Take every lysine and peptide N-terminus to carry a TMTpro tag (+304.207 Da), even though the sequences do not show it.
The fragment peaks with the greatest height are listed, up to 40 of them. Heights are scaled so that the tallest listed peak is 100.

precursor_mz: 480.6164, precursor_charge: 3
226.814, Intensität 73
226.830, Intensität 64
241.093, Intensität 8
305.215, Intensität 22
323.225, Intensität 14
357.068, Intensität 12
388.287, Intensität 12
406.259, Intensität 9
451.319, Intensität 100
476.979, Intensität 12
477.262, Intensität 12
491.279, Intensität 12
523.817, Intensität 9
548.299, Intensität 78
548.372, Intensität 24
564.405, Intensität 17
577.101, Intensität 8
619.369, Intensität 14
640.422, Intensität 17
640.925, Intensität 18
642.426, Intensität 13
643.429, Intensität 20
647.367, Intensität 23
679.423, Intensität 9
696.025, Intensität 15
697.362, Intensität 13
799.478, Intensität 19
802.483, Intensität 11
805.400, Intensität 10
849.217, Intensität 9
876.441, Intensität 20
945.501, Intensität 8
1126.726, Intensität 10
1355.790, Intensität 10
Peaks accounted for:
  451.319 y1+ +K
  564.405 y2+ +L
  679.423 y3+ +D
  491.279 b2+ +EG
  548.299 b3+ +G
  647.367 b4+ +V
  876.441 b6+ +ND
  406.259 a1+
  619.369 a4+
  305.215 intact tag
Leading candidate: EGGVNDLK
Est. probability: 0.99
Mods: only the fixed ones | Chemical formula: C50[13C]14H108N12[15N]4O20 | Precursor mass error: -0.2 ppm | Explained intensity: 42% | Cleavages seen: 6 of 7 | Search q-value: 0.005 | Observed mass: 1438.827 Da | Order taken from the database: E1-G2

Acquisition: Proteolysis: trypsin. MS used: Orbitrap Fusion Lumos.